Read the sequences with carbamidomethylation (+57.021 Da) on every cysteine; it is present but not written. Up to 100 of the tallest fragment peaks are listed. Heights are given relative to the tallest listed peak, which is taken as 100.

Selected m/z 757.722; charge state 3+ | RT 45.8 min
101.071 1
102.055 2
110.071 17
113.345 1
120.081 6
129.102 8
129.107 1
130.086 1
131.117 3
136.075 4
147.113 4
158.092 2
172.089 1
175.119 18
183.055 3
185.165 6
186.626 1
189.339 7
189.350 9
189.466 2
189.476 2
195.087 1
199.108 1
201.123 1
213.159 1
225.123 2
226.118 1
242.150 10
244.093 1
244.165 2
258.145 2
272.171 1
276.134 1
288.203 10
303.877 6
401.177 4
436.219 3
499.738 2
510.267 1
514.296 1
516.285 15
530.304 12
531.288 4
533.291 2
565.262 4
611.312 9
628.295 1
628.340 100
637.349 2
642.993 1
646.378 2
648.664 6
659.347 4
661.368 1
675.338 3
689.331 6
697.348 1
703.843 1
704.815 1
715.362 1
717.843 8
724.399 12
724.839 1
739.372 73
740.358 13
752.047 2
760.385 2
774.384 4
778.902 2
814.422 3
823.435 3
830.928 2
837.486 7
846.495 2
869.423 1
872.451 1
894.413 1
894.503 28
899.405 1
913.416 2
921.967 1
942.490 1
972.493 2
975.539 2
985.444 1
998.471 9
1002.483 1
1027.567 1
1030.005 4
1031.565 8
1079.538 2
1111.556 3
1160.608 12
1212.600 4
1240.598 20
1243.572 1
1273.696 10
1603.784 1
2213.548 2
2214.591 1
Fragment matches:
mz,ion
175.119,y1 +R
510.267,y4 +FST
611.312,y5 +T
724.399,y6 +I
837.486,y7 +L
894.503,y8 +G
1031.565,y9 +H
516.285,y9^2
1160.608,y10 +E
1273.696,y11 +L
637.349,y11^2
778.902,y14^2 +PGE
814.422,y15^2 +A
972.493,y17^2 +CR
648.664,y17^3
1030.005,y18^2 +D
1079.538,y19^2 +V
213.159,b2 +IV
715.362,b6
869.423,b8 +PG
998.471,b9 +E
499.738,b9^2
1111.556,b10 +L
1240.598,b11 +E
689.331,b12^2 +H
717.843,b13^2 +G
774.384,b14^2 +L
830.928,b15^2 +I
158.092,y1-NH3
628.340,y11-H2O^2
697.348,b6-H2O
872.451,b16-H2O^2
185.165,a2
1212.600,a11
752.047,precursor-NH3^3
195.087,int(HG)
226.118,int(APG)
102.055,imm(E)
110.071,imm(H)
120.081,imm(F)
Ranked matches:
  IVDCRAPGELEHGLITFSTR [0.99]
Elemental formula: C98H159N29O31S | Matched intensity: 58% | Cleavages seen: 15 of 19 | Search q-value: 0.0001 | Protein's organism: Homo sapiens | Observed mass: 2270.144 Da

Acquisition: Sample source (organism): Homo sapiens. Experimental condition: material: right atrium biopsy; clinical group: mitral valve regurgitation; fraction: 2. Proteolytic enzyme: trypsin. Instrument: Q Exactive (fragmentation by HCD).